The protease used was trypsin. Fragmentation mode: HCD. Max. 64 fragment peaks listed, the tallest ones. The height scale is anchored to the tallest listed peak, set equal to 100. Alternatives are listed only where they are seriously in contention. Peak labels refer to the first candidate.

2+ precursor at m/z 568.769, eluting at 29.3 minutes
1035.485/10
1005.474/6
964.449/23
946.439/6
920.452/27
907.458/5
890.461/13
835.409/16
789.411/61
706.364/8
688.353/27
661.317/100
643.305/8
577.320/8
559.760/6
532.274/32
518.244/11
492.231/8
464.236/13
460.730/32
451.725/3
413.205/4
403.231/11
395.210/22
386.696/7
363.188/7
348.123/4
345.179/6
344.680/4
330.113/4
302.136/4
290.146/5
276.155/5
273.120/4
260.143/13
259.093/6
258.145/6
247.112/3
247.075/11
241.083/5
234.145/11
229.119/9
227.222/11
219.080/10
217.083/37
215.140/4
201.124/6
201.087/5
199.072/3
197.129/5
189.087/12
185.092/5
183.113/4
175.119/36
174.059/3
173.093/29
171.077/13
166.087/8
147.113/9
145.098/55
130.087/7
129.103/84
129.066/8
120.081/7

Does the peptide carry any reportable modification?
Nope.

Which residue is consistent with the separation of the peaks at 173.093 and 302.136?
Spacing 129.043 -> glutamate (E), residue mass 129.043.

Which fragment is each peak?
y1 +K = 147.113, y2 +S = 234.145, y3 +E = 363.188, y4 +T = 464.236, y5 +L = 577.320, y6 +E = 706.364, y7 +E = 835.409, y8 +E = 964.449, y9 +A = 1035.485, y9++ = 518.244, b2 +TA = 173.093, b3 +E = 302.136, y1-H2O = 129.103, y1-NH3 = 130.087, y3-H2O = 345.179, y6-H2O = 688.353, y6-H2O++ = 344.680, y8-H2O = 946.439, a2 = 145.098, prec-H2O++ = 559.760

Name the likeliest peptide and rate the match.
TAEEELTESK
ID confidence: very strong, 99%

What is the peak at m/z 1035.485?
The peak at m/z 1035.485 is the ion y9, which here means the last 9 residues (AEEELTESK), charge 1+.

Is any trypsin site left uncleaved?
It has none.